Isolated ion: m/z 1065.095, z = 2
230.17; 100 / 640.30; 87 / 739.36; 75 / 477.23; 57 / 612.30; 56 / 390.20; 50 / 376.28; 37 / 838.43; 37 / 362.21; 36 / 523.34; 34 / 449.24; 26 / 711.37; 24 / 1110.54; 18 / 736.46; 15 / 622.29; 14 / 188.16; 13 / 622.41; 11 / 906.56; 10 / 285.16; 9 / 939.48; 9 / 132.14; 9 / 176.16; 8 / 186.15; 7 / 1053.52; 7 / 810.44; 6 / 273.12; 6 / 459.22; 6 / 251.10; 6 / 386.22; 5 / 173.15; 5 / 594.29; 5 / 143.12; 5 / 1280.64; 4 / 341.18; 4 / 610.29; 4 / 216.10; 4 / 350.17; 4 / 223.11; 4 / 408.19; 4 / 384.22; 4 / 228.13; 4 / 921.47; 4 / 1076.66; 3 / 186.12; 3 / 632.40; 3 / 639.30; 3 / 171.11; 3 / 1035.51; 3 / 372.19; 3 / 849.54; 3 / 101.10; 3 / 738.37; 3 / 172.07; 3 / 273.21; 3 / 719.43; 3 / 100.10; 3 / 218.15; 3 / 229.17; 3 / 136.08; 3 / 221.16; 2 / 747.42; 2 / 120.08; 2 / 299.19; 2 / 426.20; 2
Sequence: [+229.1629]-C[+57.0215]SYVVTNGLGINVFK[+229.1629]
Match confidence: confident, 99%
Modified residues: a TMT 6/10/11-plex tag on the N-terminus, carbamidomethylation on C1 and a TMT 6/10/11-plex tag on K15; Chemical formula: C91[13C]8H159N21[15N]2O26S; Calculated monoisotopic mass: 2128.1756 Da; Cleavages seen: 14 of 14; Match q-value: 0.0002; Organism: Homo sapiens
Fragment ions: {"Imm-F": 120.08, "Imm-Y": 136.08, "int GL-CO": 143.12, "int GL": 171.11, "int NG": 172.07, "int TN": 216.10, "int SY-CO": 223.11, "int IN": 228.13, "intact tag": 230.17, "int SY": 251.10, "int TNG": 273.12, "int NGL": 285.16, "int SYV": 350.17, "a1": 362.21, "int VTNG": 372.19, "y1": 376.28, "int GINV": 384.22, "b1": 390.20, "a2": 449.24, "b2-H2O": 459.22, "b2": 477.23, "y2": 523.34, "a3": 612.30, "b3-H2O": 622.29, "y3": 622.41, "b3": 640.30, "a4": 711.37, "y4-NH3": 719.43, "y4": 736.46, "b4": 739.36, "a5": 810.44, "b5": 838.43, "y5": 849.54, "y6": 906.56, "b6-H2O": 921.47, "b6": 939.48, "b7-H2O": 1035.51, "b7": 1053.52, "y8": 1076.66, "b8": 1110.54, "b10": 1280.64}

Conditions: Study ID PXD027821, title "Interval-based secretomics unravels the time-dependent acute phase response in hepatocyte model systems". Sample from Homo sapiens. Secretomes dried, processed by SP3, digested with trypsin/LysC, TMT-labelled, pooled, high-pH reversed-phase fractionated into 8 fractions; nanoLC C18 50 cm, DDA on Q Exactive Plus or Orbitrap Fusion Lumos. Experimental condition: material: secretome (cell culture supernatant). The digestion used trypsin.